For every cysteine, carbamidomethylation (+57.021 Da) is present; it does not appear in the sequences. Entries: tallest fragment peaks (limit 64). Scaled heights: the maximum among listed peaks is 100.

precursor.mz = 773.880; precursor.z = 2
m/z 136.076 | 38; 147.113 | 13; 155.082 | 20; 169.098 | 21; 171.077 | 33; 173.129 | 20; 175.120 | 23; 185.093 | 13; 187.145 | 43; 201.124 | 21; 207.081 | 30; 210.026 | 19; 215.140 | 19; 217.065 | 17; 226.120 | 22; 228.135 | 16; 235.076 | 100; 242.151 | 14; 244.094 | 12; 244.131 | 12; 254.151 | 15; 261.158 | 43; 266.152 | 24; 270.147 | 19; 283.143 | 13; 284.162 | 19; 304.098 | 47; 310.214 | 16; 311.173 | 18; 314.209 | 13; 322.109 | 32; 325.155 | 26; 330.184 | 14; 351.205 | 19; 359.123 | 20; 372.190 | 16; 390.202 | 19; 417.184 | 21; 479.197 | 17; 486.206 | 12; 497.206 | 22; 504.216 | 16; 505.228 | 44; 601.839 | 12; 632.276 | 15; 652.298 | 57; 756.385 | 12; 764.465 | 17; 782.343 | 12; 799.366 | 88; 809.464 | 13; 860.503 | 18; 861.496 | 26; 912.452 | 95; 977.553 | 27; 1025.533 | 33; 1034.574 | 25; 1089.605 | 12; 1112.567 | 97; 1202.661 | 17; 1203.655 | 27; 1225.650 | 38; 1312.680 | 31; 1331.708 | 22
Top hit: M(+15.99)SSLSILFFDENK
Confidence: very strong, 99%
PTMs: oxidation on M1 | Molecular formula: C69H107N15O23S | Organism: Homo sapiens | Measured neutral mass: 1545.745 Da | Order taken from the database: M1-S2
Matched peaks: y(1) (147.11) | b(2)-CH4SO (171.08) | SL-CO internal (173.13) | SL internal (201.12) | a(2) (207.08) | b(2)-H2O (217.07) | b(2) (235.08) | EN internal (244.09) | y(2)-NH3 (244.13) | y(2) (261.16) | b(3)-H2O (304.10) | LSI internal (314.21) | b(3) (322.11) | DEN internal (359.12) | y(3)-H2O (372.19) | y(3) (390.20) | b(4)-H2O (417.18) | b(5)-H2O (504.22) | y(4) (505.23) | y(5) (652.30) | y(6)-NH3 (782.34) | y(6) (799.37) | y(7) (912.45) | y(8) (1025.53) | y(9) (1112.57) | y(10) (1225.65) | y(11) (1312.68)

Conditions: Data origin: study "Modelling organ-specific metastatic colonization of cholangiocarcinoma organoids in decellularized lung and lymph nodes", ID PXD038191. Source organism: Homo sapiens. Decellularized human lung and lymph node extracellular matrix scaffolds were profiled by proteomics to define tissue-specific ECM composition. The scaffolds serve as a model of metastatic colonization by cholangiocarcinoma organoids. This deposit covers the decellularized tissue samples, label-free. The sample: material: decellularized lung tissue. Digestion protease: trypsin. Instrument: Orbitrap Fusion Lumos; fragmentation: HCD.